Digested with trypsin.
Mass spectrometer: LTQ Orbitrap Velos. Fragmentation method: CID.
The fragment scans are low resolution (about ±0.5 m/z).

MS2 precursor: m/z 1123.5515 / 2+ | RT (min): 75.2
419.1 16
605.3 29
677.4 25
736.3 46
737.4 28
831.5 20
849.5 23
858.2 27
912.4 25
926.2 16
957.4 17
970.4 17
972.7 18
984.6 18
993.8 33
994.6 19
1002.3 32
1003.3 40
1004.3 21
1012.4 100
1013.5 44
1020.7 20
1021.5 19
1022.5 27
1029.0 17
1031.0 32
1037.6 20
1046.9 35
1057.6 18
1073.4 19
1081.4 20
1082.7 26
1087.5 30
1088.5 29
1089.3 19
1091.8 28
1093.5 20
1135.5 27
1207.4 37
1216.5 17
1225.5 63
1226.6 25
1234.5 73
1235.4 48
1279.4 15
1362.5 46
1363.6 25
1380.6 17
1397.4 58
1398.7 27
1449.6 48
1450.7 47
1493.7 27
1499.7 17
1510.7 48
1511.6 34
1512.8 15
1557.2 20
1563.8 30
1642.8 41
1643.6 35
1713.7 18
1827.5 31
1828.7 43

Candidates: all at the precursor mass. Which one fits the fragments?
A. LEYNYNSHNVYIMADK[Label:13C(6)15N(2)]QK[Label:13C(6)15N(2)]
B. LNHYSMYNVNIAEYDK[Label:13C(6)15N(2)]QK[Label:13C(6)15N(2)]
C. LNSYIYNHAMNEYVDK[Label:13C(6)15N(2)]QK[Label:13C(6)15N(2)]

LEYNYNSHNVYIMADK[Label:13C(6)15N(2)]QK[Label:13C(6)15N(2)], listed as A. Ion types: b and y; matched: 17 for A, 3 for B and 5 for C.

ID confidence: 0.99
Fragment annotation: y3 419.1, y5 605.3, y6 736.3, y6 iso1 737.4, y7 849.5, y16++ 1002.3, b8-H2O 1003.3, y8 1012.4, y8 iso1 1013.5, b8 1021.5, y9-H2O 1093.5, b9 1135.5, b10-H2O 1216.5, y10 1225.5, y10 iso1 1226.6, b10 1234.5, b10 iso1 1235.4, y11 1362.5, y11 iso1 1363.6, b11 1397.4, y12 1449.6, y12 iso1 1450.7, b12 1510.7, b12 iso1 1511.6, y13 1563.8, b15 1827.5, b15 iso1 1828.7